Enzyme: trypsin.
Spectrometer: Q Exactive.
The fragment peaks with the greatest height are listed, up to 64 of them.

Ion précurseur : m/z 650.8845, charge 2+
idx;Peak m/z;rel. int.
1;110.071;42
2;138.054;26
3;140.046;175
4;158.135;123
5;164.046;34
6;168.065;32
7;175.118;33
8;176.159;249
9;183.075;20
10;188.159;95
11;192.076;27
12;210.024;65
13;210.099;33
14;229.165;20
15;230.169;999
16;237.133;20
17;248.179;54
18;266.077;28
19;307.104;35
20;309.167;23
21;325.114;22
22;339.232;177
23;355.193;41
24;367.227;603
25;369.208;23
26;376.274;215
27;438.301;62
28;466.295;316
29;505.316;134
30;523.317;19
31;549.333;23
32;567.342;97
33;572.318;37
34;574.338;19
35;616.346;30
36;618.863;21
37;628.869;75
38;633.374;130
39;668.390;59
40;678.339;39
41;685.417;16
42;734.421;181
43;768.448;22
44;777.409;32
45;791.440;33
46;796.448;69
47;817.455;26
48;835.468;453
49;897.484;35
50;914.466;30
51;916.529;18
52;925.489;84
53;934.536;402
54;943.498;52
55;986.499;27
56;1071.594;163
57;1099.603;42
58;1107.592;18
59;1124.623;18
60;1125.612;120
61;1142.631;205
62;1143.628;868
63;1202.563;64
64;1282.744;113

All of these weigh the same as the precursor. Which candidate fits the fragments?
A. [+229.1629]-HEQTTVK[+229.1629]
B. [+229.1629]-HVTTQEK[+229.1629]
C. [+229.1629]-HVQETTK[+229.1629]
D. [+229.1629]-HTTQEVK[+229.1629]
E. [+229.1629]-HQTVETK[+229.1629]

Answer: B

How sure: 0.99
Fragment assignments:
cleaved tag	230.169
b1	367.227
y5	835.468
y6	934.536
b2	466.295
y1	376.274
y4	734.421
a1	339.232
y2	505.316
y3	633.374
b3	567.342
b6	925.489
b5	796.448
a2	438.301
b4	668.390
imm. H	110.071
y3-NH3	616.346
y5-H2O	817.455
b3-H2O	549.333
a5	768.448
y6-H2O	916.529